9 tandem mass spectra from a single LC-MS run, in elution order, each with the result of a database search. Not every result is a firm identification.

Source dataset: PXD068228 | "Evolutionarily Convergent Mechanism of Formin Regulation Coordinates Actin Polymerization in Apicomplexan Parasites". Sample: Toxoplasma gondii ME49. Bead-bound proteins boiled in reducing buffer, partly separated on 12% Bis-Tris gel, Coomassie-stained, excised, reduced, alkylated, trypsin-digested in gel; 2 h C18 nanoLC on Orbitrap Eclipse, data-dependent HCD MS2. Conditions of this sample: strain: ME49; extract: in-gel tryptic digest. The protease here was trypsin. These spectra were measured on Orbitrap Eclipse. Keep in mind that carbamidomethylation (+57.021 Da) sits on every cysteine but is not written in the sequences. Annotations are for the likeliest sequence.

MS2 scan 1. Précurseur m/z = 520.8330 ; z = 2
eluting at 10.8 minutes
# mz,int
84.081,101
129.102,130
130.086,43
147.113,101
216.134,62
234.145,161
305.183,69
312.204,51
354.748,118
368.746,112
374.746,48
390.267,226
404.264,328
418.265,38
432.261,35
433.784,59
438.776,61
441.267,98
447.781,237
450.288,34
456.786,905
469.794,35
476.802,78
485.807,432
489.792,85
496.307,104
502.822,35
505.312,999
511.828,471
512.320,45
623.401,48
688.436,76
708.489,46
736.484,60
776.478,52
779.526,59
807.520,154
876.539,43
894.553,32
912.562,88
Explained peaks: no assignments
Call: unknown

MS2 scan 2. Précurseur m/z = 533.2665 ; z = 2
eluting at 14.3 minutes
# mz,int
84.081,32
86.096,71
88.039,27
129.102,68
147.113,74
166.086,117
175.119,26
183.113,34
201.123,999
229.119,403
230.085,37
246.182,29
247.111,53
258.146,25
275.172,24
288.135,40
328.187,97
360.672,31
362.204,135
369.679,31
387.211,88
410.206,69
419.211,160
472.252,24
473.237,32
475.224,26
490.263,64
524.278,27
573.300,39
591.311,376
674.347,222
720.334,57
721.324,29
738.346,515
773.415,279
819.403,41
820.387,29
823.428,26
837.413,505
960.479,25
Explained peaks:
147.113,y1 +K
738.346,y6
369.679,y6++
837.413,y7 +V
419.211,y7++
229.119,b2 +DL
328.187,b3 +V
129.102,y1-H2O
720.334,y6-H2O
721.324,y6-NH3
360.672,y6-H2O++
819.403,y7-H2O
820.387,y7-NH3
410.206,y7-H2O++
88.039,a1
201.123,a2
84.081,imm. K-NH3
86.096,imm. L/I
Call: DLVESCKSK
Estimated confidence: weak
Alternatives: none found

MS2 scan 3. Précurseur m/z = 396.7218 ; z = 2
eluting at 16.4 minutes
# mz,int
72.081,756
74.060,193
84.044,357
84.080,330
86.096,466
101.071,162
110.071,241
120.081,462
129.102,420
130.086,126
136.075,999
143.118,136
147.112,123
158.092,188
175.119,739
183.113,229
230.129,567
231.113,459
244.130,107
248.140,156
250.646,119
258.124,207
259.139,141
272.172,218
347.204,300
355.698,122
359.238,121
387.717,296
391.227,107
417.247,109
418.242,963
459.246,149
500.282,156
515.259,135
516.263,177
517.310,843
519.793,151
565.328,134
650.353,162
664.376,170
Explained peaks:
175.119,y1 +R
347.204,y3 +AT
418.242,y4 +A
517.310,y5 +V
664.376,y6 +F
158.092,y1-NH3
259.139,y2-NH3
500.282,y5-NH3
250.646,y5-NH3++
258.124,b2-H2O
101.071,a1
248.140,a2
387.717,precursor-H2O++
244.130,internal-AAT
72.081,imm. V
74.060,imm. T
84.044,imm. Q-NH3
120.081,imm. F
Call: QFVAATR
Estimated confidence: strong
Alternatives: none found

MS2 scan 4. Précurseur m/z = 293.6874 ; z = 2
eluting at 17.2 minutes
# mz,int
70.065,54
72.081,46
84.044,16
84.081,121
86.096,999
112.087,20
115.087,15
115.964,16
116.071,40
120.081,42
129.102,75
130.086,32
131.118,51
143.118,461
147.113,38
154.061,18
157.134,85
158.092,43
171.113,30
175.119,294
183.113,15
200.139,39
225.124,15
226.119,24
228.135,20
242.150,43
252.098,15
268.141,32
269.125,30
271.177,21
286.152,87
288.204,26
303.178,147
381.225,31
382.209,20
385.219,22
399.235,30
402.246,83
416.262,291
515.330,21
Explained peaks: no assignments
Call: no confident match

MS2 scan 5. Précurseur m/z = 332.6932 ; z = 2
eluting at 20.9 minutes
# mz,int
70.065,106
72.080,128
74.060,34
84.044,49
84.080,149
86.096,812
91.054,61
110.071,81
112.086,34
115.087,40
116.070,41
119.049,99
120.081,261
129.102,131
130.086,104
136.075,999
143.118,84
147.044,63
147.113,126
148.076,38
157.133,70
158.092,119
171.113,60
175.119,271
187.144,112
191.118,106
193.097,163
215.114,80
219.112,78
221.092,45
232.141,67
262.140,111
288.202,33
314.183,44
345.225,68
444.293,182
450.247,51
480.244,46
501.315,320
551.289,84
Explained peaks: no assignments
Call: not identified

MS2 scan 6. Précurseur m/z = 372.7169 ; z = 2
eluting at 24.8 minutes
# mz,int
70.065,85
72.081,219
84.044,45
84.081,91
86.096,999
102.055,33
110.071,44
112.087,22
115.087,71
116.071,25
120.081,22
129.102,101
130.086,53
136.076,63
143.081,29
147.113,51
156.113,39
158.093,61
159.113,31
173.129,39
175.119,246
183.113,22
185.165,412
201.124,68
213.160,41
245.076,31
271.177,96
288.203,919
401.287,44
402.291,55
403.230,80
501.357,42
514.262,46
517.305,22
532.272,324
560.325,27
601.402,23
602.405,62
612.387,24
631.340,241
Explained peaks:
147.113,y1 +K
532.272,y6
631.340,y7 +V
213.160,b2 +LV
129.102,y1-H2O
130.086,y1-NH3
201.124,y2-NH3
271.177,y3-H2O
514.262,y6-H2O
185.165,a2
115.087,internal-AA-CO
143.081,internal-AA
72.081,imm. V
84.081,imm. K-NH3
86.096,imm. L/I
Call: LVAGDAAK
Estimated confidence: weak
Alternatives: none found

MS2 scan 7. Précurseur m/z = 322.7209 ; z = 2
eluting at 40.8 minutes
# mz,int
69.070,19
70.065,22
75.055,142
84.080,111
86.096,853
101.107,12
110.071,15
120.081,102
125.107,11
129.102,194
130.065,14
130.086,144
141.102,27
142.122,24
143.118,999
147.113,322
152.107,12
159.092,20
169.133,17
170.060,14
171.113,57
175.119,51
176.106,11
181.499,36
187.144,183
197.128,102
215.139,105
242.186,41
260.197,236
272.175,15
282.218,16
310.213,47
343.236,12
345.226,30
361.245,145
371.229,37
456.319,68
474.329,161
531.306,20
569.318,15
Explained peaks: no assignments
Call: unidentified

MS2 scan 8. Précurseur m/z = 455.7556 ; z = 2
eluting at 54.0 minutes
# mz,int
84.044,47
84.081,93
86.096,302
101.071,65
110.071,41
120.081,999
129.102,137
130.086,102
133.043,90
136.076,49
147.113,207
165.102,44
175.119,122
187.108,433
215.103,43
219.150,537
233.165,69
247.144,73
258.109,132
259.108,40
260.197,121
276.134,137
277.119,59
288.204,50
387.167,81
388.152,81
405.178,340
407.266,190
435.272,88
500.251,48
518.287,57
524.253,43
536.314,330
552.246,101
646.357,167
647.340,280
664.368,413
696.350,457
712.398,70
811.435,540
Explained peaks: no assignments
Call: no peptide assigned

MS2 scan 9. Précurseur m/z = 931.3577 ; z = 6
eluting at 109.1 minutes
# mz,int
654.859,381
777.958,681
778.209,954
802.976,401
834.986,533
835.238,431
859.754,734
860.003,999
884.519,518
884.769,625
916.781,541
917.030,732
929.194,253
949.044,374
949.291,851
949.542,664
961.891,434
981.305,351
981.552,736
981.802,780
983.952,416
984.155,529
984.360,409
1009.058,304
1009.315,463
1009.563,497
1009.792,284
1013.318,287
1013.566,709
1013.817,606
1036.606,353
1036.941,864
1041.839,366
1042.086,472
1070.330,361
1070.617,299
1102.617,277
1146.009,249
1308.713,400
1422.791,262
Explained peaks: no assignments
Call: not identified